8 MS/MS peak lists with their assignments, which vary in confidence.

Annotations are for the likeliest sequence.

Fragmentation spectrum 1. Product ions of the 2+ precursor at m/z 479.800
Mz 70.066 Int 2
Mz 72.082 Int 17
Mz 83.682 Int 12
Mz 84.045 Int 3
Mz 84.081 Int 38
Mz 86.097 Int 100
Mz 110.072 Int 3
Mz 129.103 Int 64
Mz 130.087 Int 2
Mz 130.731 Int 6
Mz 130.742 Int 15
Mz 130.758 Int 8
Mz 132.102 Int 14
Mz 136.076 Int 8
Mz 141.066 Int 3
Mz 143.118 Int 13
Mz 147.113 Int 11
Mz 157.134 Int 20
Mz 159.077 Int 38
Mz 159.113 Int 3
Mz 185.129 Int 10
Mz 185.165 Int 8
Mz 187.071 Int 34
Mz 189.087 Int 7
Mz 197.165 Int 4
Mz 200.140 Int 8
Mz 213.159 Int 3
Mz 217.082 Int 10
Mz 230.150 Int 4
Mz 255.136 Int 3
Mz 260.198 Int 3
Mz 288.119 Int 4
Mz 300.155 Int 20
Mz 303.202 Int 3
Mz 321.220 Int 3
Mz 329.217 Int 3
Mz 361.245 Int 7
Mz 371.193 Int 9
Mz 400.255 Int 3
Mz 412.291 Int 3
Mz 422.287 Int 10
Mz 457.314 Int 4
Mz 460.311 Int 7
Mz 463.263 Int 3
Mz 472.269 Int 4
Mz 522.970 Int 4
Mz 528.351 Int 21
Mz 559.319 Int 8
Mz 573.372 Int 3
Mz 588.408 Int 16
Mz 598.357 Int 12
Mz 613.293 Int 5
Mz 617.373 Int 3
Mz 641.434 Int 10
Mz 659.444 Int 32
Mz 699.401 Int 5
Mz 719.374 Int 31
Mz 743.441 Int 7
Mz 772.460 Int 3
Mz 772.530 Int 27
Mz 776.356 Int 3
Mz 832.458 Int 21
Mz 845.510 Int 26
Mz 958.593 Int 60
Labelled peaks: [(132.10, "y1"), (260.20, "y2"), (361.25, "y3"), (460.31, "y4"), (588.41, "y5"), (659.44, "y6"), (772.53, "y7"), (422.29, "y8^2"), (187.07, "b2"), (300.16, "b3"), (371.19, "b4"), (598.36, "b6"), (699.40, "b7"), (641.43, "y6-H2O"), (321.22, "y6-H2O^2"), (159.08, "a2"), (958.59, "prec"), (157.13, "int. AL-CO"), (185.13, "int. AL"), (200.14, "int. AK"), (230.15, "int. TK"), (329.22, "int. KVT"), (400.26, "int. AKVT"), (412.29, "int. LAKV"), (457.31, "int. KVTK"), (72.08, "immonium V"), (84.08, "immonium K-NH3"), (86.10, "immonium L/I")]
Sequence: DALAKVTKI
ID confidence: 0.99
PTMs: none | Molecular formula: C43H79N11O13 | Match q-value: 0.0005

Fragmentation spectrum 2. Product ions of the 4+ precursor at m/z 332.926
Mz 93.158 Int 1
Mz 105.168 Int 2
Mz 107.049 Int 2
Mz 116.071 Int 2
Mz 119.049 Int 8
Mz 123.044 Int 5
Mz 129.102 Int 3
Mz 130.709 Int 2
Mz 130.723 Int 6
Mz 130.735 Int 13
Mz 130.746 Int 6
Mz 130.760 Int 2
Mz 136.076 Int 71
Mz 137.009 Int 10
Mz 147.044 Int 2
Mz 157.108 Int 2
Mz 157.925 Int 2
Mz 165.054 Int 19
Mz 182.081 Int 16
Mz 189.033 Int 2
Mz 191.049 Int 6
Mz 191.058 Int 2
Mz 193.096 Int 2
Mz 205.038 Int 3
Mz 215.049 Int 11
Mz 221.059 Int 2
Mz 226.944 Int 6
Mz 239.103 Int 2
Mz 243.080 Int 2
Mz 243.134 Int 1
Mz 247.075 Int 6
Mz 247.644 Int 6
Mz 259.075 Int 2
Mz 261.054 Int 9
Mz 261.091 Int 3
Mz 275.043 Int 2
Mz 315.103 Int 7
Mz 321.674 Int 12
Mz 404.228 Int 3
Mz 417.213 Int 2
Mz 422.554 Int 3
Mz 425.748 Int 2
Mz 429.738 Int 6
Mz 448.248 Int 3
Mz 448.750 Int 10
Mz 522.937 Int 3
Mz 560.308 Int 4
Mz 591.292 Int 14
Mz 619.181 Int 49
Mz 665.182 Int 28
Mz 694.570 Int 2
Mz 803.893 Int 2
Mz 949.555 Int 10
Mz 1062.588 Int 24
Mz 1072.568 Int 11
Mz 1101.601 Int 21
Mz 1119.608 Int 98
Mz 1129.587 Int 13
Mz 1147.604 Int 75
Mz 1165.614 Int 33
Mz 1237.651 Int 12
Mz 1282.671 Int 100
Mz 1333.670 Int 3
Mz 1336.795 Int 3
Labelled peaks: [(182.08, "y1"), (239.10, "y2"), (157.11, "b2^2"), (591.29, "b4"), (1147.60, "b9"), (429.74, "b6-NH3^2"), (1072.57, "b8-H2O"), (1129.59, "b9-H2O"), (1119.61, "a9"), (136.08, "immonium Y")]
Sequence: RRYDRKQSGY
ID confidence: 0.90
PTMs: none | Molecular formula: C56H89N21O17 | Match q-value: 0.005

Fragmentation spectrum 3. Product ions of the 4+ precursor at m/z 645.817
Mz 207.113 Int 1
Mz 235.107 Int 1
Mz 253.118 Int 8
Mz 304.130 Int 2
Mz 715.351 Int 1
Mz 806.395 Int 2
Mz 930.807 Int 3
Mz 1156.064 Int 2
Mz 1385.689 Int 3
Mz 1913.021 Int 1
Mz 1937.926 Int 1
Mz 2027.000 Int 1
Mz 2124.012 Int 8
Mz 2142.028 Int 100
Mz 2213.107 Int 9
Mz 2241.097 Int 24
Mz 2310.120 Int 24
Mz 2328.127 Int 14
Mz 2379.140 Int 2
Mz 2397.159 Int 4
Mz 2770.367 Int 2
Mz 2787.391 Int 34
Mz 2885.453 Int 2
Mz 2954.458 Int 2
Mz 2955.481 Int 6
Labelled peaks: [(253.12, "y2"), (2027.00, "b18"), (2142.03, "b19"), (2241.10, "b20"), (2328.13, "b21"), (235.11, "y2-H2O"), (2124.01, "b19-H2O"), (2310.12, "b21-H2O"), (1156.06, "b21-NH3^2"), (2397.16, "b22-H2O"), (2213.11, "a20")]
Sequence: GFGGKKKGSKWNTRESYDDVSSF
ID confidence: 0.60

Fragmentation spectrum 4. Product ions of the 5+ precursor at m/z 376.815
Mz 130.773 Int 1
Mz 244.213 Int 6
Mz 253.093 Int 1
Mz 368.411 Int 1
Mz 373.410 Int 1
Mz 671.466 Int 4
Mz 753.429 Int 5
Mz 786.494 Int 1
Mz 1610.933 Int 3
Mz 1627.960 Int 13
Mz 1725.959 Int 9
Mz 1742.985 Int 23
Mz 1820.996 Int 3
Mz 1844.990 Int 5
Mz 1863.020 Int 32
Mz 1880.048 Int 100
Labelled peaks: [(671.47, "y5"), (786.49, "y6"), (1627.96, "y12"), (1742.99, "y13"), (253.09, "b2"), (1610.93, "y12-NH3"), (1725.96, "y13-NH3"), (373.41, "prec-NH3^5"), (1880.05, "prec")]
Sequence: HDSWRQKRDKVRLR
ID confidence: 0.90
PTMs: none | Molecular formula: C80H134N32O21 | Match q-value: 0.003

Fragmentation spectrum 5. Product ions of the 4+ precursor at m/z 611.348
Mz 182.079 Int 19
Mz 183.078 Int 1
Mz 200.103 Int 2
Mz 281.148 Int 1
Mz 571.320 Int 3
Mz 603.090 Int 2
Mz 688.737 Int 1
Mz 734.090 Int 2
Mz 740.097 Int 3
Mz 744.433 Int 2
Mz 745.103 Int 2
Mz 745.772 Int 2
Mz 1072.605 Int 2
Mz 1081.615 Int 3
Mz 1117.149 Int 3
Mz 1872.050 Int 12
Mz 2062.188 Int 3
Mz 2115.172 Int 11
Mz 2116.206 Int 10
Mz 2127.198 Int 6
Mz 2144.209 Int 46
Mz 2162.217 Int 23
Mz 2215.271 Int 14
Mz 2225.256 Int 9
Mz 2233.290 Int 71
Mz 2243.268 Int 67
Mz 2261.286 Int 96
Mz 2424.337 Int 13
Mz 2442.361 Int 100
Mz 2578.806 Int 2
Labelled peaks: [(182.08, "y1"), (281.15, "y2"), (1872.05, "y15"), (2115.17, "y17"), (2243.27, "y18"), (200.10, "b2"), (571.32, "b5"), (2162.22, "b18"), (1081.62, "b18^2"), (2261.29, "b19"), (2225.26, "y18-H2O"), (183.08, "b2-NH3"), (2144.21, "b18-H2O"), (1072.61, "b18-H2O^2"), (2233.29, "a19"), (2442.36, "prec")]
Sequence: AQKKDGKKRKRSRKESYSVY
ID confidence: 0.90
PTMs: none | Molecular formula: C105H180N36O31 | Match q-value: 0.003

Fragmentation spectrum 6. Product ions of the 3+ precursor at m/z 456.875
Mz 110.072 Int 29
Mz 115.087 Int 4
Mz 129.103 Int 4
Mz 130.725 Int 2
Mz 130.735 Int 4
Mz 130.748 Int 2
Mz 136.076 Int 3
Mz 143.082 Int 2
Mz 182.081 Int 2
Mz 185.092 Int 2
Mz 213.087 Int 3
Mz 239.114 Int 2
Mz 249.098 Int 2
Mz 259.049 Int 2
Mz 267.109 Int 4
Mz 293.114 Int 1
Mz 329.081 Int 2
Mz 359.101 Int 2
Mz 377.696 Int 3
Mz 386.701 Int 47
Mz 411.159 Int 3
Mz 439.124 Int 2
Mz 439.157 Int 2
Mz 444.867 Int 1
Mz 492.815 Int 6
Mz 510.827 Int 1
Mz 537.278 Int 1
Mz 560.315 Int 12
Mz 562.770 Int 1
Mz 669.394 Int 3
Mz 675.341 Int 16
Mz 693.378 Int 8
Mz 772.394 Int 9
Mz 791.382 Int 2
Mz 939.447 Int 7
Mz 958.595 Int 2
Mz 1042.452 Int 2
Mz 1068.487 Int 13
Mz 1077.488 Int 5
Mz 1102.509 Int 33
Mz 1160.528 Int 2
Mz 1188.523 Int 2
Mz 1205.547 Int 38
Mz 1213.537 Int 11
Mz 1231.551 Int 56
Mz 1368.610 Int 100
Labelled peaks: [(182.08, "y1"), (537.28, "y4"), (693.38, "y5"), (939.45, "y7"), (1102.51, "y8"), (1231.55, "y9"), (267.11, "b2"), (293.11, "y2-NH3"), (791.38, "y6-NH3"), (1213.54, "y9-H2O"), (249.10, "b2-H2O"), (1042.45, "b8-NH3"), (239.11, "a2"), (1368.61, "prec"), (110.07, "immonium H"), (136.08, "immonium Y")]
Sequence: HEYMDRARQY
ID confidence: 0.99
PTMs: none | Molecular formula: C58H85N19O18S | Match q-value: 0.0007

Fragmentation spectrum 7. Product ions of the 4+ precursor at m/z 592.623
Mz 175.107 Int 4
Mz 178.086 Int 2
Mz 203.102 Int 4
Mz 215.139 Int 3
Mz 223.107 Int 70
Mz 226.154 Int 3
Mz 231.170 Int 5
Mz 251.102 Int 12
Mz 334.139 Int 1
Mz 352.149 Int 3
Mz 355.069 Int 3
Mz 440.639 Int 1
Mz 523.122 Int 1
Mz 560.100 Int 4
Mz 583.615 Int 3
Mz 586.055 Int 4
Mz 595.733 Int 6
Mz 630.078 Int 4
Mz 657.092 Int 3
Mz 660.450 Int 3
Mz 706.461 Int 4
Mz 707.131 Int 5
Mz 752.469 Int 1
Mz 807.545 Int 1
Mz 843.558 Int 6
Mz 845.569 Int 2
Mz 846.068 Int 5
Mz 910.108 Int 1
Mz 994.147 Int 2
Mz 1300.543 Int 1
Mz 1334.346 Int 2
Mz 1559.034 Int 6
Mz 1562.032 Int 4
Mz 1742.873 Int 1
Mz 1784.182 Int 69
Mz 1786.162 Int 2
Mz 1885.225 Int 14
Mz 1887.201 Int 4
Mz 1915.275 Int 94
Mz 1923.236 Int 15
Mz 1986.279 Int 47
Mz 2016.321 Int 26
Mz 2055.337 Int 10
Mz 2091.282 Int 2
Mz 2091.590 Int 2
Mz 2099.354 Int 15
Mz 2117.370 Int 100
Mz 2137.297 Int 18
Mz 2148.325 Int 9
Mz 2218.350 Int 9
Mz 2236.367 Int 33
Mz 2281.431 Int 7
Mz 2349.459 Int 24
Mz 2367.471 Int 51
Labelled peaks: [(231.17, "y2"), (660.45, "y11^2"), (440.64, "y11^3"), (1562.03, "y13"), (845.57, "y14^2"), (1915.28, "y16"), (2016.32, "y17"), (2117.37, "y18"), (706.46, "y18^3"), (251.10, "b2"), (352.15, "b3"), (2137.30, "b18"), (2236.37, "b19"), (2099.35, "y18-H2O"), (334.14, "b3-H2O"), (2218.35, "b19-H2O"), (223.11, "a2"), (2367.47, "prec"), (175.11, "int. TT-CO"), (203.10, "int. TT"), (226.15, "int. PK")]
Sequence: SYTTPKKNKHKRKKVKLAVL
ID confidence: 0.90
PTMs: none | Molecular formula: C108H191N33O26 | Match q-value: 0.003

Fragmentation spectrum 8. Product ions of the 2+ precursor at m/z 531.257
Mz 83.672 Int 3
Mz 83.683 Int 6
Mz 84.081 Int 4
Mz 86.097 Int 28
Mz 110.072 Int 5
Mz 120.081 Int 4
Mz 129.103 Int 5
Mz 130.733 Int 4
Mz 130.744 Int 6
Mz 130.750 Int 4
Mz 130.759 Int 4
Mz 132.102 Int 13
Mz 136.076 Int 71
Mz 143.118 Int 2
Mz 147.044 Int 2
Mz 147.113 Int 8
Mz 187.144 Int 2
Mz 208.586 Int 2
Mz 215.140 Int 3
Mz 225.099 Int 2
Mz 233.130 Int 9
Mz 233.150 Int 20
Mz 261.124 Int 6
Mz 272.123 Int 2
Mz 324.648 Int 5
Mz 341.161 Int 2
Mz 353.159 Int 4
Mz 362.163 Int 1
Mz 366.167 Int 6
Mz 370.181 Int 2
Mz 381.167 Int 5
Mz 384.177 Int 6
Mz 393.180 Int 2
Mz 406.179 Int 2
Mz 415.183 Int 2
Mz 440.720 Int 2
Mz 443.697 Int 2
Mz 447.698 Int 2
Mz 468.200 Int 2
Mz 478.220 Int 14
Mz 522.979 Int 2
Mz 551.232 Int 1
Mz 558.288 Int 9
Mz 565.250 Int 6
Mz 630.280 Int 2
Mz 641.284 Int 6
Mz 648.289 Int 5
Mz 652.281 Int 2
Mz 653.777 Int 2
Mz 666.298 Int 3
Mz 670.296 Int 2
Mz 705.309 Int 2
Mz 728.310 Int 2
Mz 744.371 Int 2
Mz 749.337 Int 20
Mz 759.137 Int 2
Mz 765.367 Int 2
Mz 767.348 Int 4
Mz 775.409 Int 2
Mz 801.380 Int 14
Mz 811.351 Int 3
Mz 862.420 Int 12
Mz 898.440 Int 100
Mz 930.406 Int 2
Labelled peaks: [(132.10, "y1"), (233.15, "y2"), (558.29, "y5"), (744.37, "y6"), (801.38, "y7"), (898.44, "y8"), (261.12, "b2"), (641.28, "b5"), (728.31, "b6"), (415.18, "b7^2"), (930.41, "b8"), (215.14, "y2-H2O"), (440.72, "y8-H2O^2"), (811.35, "b7-H2O"), (406.18, "b7-H2O^2"), (233.13, "a2"), (225.10, "int. HS"), (341.16, "int. PGW"), (381.17, "int. GWH"), (468.20, "int. GWHS"), (478.22, "int. PGWH"), (565.25, "int. PGWHS"), (666.30, "int. PGWHST"), (86.10, "immonium L/I"), (110.07, "immonium H"), (136.08, "immonium Y")]
Sequence: YPGWHSTTI
ID confidence: 0.99
PTMs: none | Molecular formula: C50H68N12O14 | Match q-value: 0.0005

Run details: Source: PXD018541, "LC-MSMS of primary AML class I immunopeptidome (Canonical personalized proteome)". Material from Homo sapiens was analysed. A protease was not used on the sample before the peptides were measured. Acquisition instrument: Q Exactive HF.